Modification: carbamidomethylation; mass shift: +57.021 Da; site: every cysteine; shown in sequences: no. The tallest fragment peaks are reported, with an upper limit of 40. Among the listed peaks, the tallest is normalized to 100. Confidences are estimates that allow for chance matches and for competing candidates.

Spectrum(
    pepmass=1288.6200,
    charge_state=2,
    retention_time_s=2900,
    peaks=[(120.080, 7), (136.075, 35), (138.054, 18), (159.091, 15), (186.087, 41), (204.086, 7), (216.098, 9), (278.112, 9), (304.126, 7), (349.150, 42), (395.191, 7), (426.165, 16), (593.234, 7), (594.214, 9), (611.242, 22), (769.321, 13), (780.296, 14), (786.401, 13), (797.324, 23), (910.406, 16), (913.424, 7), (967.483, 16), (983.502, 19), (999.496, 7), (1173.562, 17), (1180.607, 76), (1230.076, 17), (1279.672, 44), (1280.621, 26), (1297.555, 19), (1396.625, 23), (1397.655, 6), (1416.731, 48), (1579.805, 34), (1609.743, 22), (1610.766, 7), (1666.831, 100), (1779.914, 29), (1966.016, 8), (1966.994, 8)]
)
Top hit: ANYFDWISYHVGRPFISQYNV
Match confidence: 0.99
Modifications: none
Precursor error: -1.2 ppm
Intensity explained: 83%
Bond coverage: 12 of 20
Species: Homo sapiens
Neutral mass: 2575.225 Da
Order not shown by the fragments: A1-N2, F4-D5, G12-R13, P14-Q18, Y19-N20
Fragment matches:
395.191: y3 +YNV
967.483: y8
1180.607: y10 +GR
1279.672: y11 +V
1416.731: y12 +H
1579.805: y13 +Y
1666.831: y14 +S
1779.914: y15 +I
983.502: y16 2+ +W
186.087: b2 +AN
349.150: b3 +Y
611.242: b5 +FD
797.324: b6 +W
910.406: b7 +I
1297.555: b10 +SYH
1396.625: b11 +V
1609.743: b13 +GR
1230.076: b20 2+
593.234: b5-H2O
594.214: b5-NH3
780.296: b6-NH3
216.098: internal SQ
278.112: internal NY
426.165: internal YFD
120.080: immonium F
136.075: immonium Y
159.091: immonium W

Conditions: The analysed material came from Homo sapiens. The sample: material: urine; clinical group: healthy; extract: protein fraction (ultrafiltration retentate, digested); fraction: fraction 7-9; method: LC-MS/MS, Q Exactive. Fragmentation was done with HCD.